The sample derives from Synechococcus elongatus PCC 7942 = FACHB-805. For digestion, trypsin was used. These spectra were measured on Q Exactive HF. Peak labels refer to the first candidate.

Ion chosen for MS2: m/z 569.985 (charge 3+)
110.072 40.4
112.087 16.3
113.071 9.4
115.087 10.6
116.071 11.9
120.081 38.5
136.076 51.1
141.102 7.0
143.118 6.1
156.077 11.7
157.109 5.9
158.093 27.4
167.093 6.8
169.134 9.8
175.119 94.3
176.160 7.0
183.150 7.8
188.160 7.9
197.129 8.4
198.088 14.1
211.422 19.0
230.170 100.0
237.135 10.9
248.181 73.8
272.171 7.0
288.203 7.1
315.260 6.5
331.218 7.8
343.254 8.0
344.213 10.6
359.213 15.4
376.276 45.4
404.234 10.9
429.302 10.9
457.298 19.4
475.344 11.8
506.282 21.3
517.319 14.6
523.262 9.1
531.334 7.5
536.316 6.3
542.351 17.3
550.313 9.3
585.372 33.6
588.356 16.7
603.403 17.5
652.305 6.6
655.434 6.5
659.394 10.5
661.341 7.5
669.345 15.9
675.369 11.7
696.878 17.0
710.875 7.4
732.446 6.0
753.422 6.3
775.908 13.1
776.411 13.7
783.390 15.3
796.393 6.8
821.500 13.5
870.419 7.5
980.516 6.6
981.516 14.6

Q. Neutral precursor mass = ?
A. That works out to 1706.933 Da: (m/z − 1.00728) × 3.

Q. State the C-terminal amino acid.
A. Arginine (R).

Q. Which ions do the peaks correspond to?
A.
112.087	imm. R-NH3
120.081	imm. F
136.076	imm. Y
157.109	y1-H2O
158.093	y1-NH3
175.119	y1
230.170	intact tag
288.203	y2
331.218	a1
359.213	b1
506.282	b2
585.372	y5
661.341	b9++
669.345	b3
675.369	y11++
710.875	b10++
783.390	b4
821.500	y7-NH3
870.419	b5

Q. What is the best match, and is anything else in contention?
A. (+229.16)-EFYNSPRPTVLR 0.99

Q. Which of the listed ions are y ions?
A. y1, y2, y5 and y11.

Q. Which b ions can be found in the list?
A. b1, b2, b3, b4, b5, b9 and b10.